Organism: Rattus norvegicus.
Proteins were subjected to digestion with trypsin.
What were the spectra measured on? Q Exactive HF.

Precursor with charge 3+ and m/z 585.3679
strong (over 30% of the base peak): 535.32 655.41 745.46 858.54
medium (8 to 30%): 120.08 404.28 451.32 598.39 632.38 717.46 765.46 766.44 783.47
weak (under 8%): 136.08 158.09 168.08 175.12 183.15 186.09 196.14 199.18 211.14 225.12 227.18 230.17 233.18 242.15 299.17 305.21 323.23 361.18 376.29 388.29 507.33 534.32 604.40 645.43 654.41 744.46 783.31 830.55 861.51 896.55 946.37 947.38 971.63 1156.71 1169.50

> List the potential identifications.
1. (tmtpro)-VMPLIIQGFK(tmtpro) | confident

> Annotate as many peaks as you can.
120.08  imm F
158.09  int(QG-CO)
183.15  int(PL-CO)
186.09  int(QG)
199.18  int(LI-CO)
211.14  int(PL)
227.18  int(LI)
242.15  int(IQ)
299.17  int(IQG)
305.21  tag ion
376.29  a1
404.28  b1
451.32  y1
507.33  a2
535.32  b2
598.39  y2
632.38  b3
655.41  y3
717.46  a4
745.46  b4
765.46  y4-H2O
766.44  y4-NH3
783.47  y4
830.55  a5
858.54  b5
896.55  y5
971.63  b6
1156.71  b8

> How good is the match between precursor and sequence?
The error is -0.1 ppm, given a calculated m/z of 585.3680.

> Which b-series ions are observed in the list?
b1, b2, b3, b4, b5, b6 and b8.

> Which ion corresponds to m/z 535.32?
The peak at m/z 535.32 is the ion b2, which here means the first 2 residues (VM), charge 1+.

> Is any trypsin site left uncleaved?
Count: 0.